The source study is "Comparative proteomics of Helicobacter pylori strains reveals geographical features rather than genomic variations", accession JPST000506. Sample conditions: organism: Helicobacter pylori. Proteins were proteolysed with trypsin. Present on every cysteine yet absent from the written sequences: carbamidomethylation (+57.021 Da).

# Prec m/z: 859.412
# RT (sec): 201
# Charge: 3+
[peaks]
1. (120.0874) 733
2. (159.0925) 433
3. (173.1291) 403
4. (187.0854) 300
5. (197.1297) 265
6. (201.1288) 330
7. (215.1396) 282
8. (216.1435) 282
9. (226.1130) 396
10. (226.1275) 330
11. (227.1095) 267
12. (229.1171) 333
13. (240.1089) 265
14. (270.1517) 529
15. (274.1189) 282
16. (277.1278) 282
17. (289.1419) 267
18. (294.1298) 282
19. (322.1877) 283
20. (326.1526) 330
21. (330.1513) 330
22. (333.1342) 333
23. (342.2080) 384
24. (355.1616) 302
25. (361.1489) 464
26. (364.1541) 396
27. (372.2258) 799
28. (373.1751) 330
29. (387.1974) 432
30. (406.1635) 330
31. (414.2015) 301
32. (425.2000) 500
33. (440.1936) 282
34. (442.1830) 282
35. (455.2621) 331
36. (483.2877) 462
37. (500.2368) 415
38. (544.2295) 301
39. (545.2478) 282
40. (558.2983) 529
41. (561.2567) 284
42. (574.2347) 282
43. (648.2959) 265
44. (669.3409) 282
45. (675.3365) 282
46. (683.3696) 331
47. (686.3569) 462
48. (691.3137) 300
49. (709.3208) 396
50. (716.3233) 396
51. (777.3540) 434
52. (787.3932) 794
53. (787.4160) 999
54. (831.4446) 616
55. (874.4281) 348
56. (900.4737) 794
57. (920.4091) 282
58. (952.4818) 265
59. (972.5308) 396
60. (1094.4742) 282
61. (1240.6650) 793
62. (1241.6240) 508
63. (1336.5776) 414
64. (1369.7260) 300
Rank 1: no confident match
Observed mass: 2575.214 Da